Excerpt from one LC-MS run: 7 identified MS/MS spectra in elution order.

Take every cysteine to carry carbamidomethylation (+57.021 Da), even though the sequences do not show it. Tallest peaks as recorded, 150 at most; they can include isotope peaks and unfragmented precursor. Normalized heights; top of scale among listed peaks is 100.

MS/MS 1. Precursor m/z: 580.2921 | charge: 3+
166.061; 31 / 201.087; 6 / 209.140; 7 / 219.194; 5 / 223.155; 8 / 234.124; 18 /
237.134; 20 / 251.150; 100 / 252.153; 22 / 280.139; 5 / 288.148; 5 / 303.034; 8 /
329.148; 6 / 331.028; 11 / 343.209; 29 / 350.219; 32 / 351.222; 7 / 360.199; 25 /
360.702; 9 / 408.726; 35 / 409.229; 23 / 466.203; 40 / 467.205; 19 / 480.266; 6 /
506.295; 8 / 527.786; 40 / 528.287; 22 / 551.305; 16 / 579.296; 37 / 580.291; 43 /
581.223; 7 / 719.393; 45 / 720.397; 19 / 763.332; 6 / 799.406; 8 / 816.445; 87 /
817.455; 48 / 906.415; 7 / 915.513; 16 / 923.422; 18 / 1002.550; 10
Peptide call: AAEGEAAHSVPPAAHPAR
ID confidence: very likely, 90%
Other possibilities: none found
Fragment assignments:
343.209 y3
480.266 y4
551.305 y5
719.393 y7
360.199 y7(2+)
816.445 y8
408.726 y8(2+)
915.513 y9
1002.550 y10
329.148 b4
923.422 b10
580.291 precursor(3+)
201.087 internal AE
280.139 internal AAH
360.702 y7(2+)+i
409.229 y8(2+)+i
720.397 y7+i
817.455 y8+i

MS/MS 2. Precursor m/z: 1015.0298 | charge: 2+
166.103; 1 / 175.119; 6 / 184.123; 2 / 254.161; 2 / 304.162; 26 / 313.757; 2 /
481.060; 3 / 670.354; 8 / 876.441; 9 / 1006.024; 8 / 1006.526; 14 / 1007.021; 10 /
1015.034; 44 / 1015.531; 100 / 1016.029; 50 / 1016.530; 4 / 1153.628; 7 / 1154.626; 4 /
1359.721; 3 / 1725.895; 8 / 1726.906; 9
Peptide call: RPVTTDLLAADSGVTLDER
ID confidence: very likely, 90%
Other possibilities: none found
Fragment assignments:
175.119 y1
304.162 y2
876.441 y8
1359.721 y13
254.161 b2
670.354 b6
1153.628 b11
1725.895 b17
1006.024 precursor-H2O(2+)
1006.526 precursor-NH3(2+)
1015.034 precursor(2+)
1007.021 precursor-NH3(2+)+i
1015.531 precursor(2+)+i
1016.029 precursor(2+)+2i
1016.530 precursor(2+)+3i
1154.626 b11+i
1726.906 b17+i

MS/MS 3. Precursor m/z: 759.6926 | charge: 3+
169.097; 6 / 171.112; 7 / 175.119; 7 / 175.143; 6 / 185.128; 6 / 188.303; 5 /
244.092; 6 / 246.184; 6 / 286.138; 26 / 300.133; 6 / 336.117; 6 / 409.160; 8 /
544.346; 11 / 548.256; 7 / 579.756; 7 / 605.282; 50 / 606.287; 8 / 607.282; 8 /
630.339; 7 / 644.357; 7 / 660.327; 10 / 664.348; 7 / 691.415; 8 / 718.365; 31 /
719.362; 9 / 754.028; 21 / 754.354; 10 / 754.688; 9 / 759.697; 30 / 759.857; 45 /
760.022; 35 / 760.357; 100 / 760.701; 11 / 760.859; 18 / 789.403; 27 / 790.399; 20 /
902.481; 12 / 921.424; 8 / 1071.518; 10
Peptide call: GDILADGPSTDM[Oxidation]GELALGQNMR
ID confidence: very likely, 90%
Other possibilities: none found
Fragment assignments:
175.119 y1
548.256 y4
605.282 y5
718.365 y6
789.403 y7
902.481 y8
286.138 b3
1071.518 y10-NH3
171.112 internal LG
185.128 internal LA
244.092 internal ADG
606.287 y5+i
790.399 y7+i

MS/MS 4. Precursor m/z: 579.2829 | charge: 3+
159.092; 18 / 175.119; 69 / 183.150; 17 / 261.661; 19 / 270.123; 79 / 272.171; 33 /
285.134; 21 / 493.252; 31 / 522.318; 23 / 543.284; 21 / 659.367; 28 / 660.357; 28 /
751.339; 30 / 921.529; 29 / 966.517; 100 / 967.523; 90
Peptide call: [Gln->pyro-Glu]-QWSTFHPEFAHLPR
ID confidence: very likely, 90%
Other possibilities: none found
Fragment assignments:
175.119 y1
272.171 y2
522.318 y4
261.661 y4(2+)
966.517 y8
543.284 y9-H2O(2+)
270.123 a2
285.134 internal FH
159.092 imm W
967.523 y8+i

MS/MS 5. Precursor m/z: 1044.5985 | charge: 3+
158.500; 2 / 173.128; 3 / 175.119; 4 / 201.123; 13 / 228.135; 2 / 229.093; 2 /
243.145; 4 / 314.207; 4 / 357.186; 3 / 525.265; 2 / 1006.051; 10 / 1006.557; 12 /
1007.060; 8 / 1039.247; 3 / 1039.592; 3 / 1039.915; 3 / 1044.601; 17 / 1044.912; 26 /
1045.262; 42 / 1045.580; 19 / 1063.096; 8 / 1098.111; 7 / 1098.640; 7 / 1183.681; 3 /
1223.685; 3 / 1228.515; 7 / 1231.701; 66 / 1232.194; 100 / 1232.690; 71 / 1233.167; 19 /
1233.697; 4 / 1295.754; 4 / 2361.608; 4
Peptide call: SLLNNKPAVAIPIFQRPGSNAIEISNLVR
ID confidence: very likely, 90%
Other possibilities: none found
Fragment assignments:
175.119 y1
1006.051 y18(2+)
1098.111 y20(2+)
1231.701 y23(2+)
1295.754 y24(2+)
201.123 b2
314.207 b3
525.265 b5-NH3
173.128 a2
1044.601 precursor(3+)
228.135 internal LN
229.093 internal NN
243.145 internal NK
357.186 internal NNK
1006.557 y18(2+)+i
1007.060 y18(2+)+2i
1232.194 y23(2+)+i
1232.690 y23(2+)+2i

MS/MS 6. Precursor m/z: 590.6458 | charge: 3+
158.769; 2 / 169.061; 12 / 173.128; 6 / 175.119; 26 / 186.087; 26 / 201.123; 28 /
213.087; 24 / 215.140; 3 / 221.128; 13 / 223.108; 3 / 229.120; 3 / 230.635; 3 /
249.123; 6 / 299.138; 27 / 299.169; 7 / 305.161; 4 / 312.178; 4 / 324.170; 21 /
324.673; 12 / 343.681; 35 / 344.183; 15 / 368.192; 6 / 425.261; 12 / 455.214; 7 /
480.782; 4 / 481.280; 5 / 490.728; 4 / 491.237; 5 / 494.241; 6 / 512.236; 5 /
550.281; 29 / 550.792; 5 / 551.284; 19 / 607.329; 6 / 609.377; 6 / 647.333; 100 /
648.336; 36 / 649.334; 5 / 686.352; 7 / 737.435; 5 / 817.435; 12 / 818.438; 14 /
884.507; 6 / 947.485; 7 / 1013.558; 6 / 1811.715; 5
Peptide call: GQLSIPDLEGLPPMFR
ID confidence: very likely, 90%
Other possibilities: none found
Fragment assignments:
175.119 y1
550.281 y4
647.333 y5
324.170 y5(2+)
817.435 y7
186.087 b2
299.169 b3
305.161 y2-NH3
169.061 b2-NH3
368.192 b4-H2O
481.280 b5-H2O
173.128 internal LS-CO
201.123 internal LS
213.087 internal PD
229.120 internal DL
455.214 internal PDLE
512.236 internal PDLEG
324.673 y5(2+)+i
551.284 y4+i
648.336 y5+i
649.334 y5+2i

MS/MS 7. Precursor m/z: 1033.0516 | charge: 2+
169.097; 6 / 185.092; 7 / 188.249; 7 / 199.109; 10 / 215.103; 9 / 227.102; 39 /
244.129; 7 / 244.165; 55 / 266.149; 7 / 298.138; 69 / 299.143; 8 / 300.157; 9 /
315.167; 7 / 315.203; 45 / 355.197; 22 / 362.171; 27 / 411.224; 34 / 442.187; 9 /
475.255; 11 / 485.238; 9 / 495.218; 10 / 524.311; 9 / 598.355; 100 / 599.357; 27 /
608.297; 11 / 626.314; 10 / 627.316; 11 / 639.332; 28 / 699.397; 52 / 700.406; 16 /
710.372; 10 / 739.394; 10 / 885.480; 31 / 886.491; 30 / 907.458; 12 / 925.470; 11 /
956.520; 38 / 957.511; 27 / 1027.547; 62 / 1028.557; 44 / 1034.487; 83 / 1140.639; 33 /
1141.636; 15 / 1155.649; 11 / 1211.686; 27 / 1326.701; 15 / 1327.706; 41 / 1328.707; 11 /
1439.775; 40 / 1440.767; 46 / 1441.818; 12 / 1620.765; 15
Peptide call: GASPEALLDALAAWTPSVAPK
ID confidence: near certain, 99%
Other possibilities: none found
Fragment assignments:
244.165 y2
315.203 y3
598.355 y6
699.397 y7
885.480 y8
956.520 y9
1027.547 y10
1140.639 y11
1211.686 y12
1326.701 y13
1439.775 y14
442.187 b5
626.314 b7
739.394 b8
925.470 b10
495.218 b6-H2O
608.297 b7-H2O
907.458 b10-H2O
169.097 internal AP
185.092 internal SP
199.109 internal TP
227.102 internal PE
298.138 internal PEA
300.157 internal LDA
355.197 internal PSVA
411.224 internal PEAL
639.332 internal PEALLD
299.143 internal PEA+i
599.357 y6+i
700.406 y7+i
886.491 y8+i
1028.557 y10+i
1141.636 y11+i
1440.767 y14+i

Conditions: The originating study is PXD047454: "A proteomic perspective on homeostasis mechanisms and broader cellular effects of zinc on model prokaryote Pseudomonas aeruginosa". Taxonomy: Pseudomonas aeruginosa PAO1. Cell pellets lysed in HEPES/SDS, benzonase, DTT/iodoacetamide, magnetic bead (SP3-like) clean-up, trypsin digestion; C18 nanoLC 240-min gradient on Q Exactive, DDA top10 and DIA 24 m/z windows. Digestion: trypsin. Note that the instrument was Q Exactive.